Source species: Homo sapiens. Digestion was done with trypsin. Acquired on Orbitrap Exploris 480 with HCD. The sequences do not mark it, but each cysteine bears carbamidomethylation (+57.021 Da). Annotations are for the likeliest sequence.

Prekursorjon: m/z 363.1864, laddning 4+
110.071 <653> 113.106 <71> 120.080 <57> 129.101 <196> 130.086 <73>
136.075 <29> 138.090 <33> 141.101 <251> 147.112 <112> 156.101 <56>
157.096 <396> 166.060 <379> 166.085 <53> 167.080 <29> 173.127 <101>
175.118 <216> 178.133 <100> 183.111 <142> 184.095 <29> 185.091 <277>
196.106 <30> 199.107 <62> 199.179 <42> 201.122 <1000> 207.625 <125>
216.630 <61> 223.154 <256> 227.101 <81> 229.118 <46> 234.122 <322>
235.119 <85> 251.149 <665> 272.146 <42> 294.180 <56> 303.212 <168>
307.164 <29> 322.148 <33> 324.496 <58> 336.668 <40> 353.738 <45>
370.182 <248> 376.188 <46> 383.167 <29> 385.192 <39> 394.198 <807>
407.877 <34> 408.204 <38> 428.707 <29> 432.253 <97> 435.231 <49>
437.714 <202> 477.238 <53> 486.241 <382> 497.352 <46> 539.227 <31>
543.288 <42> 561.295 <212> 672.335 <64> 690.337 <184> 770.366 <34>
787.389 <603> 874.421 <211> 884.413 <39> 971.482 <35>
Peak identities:
* 175.118 = y1
* 303.212 = y2
* 432.253 = y3
* 216.630 = y3^2+
* 561.295 = y4
* 690.337 = y5
* 787.389 = y6
* 394.198 = y6^2+
* 874.421 = y7
* 437.714 = y7^2+
* 971.482 = y8
* 486.241 = y8^2+
* 324.496 = y8^3+
* 370.182 = y9^3+
* 407.877 = y10^3+
* 229.118 = b2
* 207.625 = y3-H2O^2+
* 543.288 = y4-H2O
* 272.146 = y4-H2O^2+
* 336.668 = y5-H2O^2+
* 770.366 = y6-NH3
* 385.192 = y6-H2O^2+
* 428.707 = y7-H2O^2+
* 477.238 = y8-H2O^2+
* 201.122 = a2
* 157.096 = internal-PS-CO
* 167.080 = internal-PS-H2O
* 185.091 = internal-PS
* 199.107 = internal-PE-CO
* 223.154 = internal-LH-CO
* 227.101 = internal-PE
* 235.119 = internal-HP
* 251.149 = internal-LH
* 322.148 = internal-HPS
* 435.231 = internal-LHPS
* 110.071 = Imm-H
Match: DLLHPSPEEEKR [very high, 99%]
Mods: none
Calculated monoisotopic mass: 1448.7260 Da
Bonds covered: 10 of 11
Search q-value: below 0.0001
From protein: Small ribosomal subunit protein eS27 (RPS27, P42677)
Position in protein: 6-17
Residues whose order the peaks leave open: D1-L2